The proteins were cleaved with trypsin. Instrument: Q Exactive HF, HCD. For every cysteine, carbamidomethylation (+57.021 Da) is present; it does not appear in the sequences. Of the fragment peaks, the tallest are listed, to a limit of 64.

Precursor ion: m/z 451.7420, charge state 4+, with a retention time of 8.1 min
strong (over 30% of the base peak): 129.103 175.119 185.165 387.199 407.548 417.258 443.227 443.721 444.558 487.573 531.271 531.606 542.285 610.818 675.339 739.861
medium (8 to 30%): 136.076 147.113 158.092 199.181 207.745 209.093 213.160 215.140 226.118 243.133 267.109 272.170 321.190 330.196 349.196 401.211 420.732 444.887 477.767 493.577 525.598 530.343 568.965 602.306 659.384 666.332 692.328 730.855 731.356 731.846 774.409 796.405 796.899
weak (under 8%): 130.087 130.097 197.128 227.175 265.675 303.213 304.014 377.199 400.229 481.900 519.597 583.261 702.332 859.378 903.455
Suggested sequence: VLLEEHEKETQHRR
Probability correct: 0.99
Theoretical neutral mass: 1802.9387 Da; Intensity explained: 59%; Bonds covered: 9 of 13; Observed mass: 1802.939 Da
Ions assigned: y1 (175.119), y5^2 (349.196), y7^2 (477.767), y8^2 (542.285), y9^2 (610.818), y9^3 (407.548), y10^2 (675.339), y11^2 (739.861), y11^3 (493.577), y12^2 (796.405), y12^3 (531.271), y13^3 (568.965), b2 (213.160), y1-NH3 (158.092), y9-NH3^2 (602.306), y10-H2O^2 (666.332), y11-H2O^2 (730.855), y11-NH3^2 (731.356), a2 (185.165), int. LL-CO (199.181), int. LE-CO (215.140), int. LL (227.175), int. LE (243.133), int. EH (267.109), y12^3 iso1 (531.606)